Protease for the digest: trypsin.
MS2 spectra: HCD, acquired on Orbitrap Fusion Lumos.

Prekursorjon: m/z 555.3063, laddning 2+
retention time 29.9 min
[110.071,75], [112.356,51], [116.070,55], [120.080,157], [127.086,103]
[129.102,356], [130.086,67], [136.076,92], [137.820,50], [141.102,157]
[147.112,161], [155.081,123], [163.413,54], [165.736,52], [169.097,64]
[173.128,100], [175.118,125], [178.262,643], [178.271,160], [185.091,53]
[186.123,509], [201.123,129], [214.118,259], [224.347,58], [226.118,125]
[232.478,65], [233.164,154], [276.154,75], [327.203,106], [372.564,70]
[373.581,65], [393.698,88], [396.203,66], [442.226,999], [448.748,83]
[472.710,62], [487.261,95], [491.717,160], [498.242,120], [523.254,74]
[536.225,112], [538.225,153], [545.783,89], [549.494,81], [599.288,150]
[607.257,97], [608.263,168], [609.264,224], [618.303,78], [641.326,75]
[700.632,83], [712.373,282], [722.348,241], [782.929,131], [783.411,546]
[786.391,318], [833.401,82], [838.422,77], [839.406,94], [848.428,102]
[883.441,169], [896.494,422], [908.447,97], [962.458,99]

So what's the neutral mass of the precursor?
1108.598 Da. Working: subtract the proton mass 1.00728 from the m/z, then multiply by 2.

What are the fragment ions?
175.118 [y1 +R], 498.242 [y4 +HEG], 599.288 [y5 +T], 712.373 [y6 +L], 783.411 [y7 +A], 896.494 [y8 +L], 448.748 [y8++], 214.118 [b2 +NV], 327.203 [b3 +L], 186.123 [a2], 110.071 [immonium H]

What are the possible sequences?
NVLALTHEGR, 0.99

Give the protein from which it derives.
Prostaglandin F2 receptor negative regulator (PTGFRN, A0A096MMI8, Papio anubis), residues 195 to 204.

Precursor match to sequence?
A theoretical m/z of 555.3067 puts the error at -0.8 ppm.

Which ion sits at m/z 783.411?
It is y7 at m/z 783.411: the last 7 residues (ALTHEGR), charge 1+.